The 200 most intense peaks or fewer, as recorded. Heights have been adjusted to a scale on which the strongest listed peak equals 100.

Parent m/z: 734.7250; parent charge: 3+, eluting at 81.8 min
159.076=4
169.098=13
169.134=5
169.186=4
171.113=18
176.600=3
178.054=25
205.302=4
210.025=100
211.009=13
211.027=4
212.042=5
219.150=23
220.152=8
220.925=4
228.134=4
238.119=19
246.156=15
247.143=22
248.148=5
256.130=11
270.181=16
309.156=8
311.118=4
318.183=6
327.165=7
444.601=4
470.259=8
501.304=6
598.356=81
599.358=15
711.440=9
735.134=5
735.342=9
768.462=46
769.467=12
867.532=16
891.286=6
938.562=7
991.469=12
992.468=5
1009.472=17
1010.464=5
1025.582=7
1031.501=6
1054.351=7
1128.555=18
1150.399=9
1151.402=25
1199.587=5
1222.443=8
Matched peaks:
ion	m/z
y5+	501.30
y6+ +P	598.36
y7+ +L	711.44
y8+ +G	768.46
y9+ +V	867.53
y10+ +A	938.56
b2+ +GL	171.11
b10+	1009.47
b10-H2O+	991.47
internal-AVG	228.13
internal-GTP-H2O	238.12
internal-GTP	256.13
internal-VGL	270.18
internal-AGTP	327.17
y6+ isotope	599.36
y8+ isotope	769.47
b10-H2O+ isotope	992.47
Proposed sequence: GLQEQHSAGTPASAVGLPPSGLK
Match confidence: 90%
Modified residues: none
Calculated monoisotopic mass: 2201.1440 Da
Precursor error: +4.1 ppm
Share of listed intensity explained: 43%
Bonds covered: 8 of 22
Protein's organism: Leishmania tarentolae
Neutral mass: 2201.153 Da

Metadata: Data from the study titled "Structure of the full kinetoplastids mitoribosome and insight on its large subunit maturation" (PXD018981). The study's record names Leishmania tarentolae and Trypanosoma cruzi cruzi. Proteins precipitated in cold ammonium acetate/methanol, digested with trypsin, analysed by nanoLC-MS/MS on a Q Exactive Plus with EASY-nanoLC 1000, label-free. Proteins were digested with trypsin. Spectra were acquired by HCD fragmentation.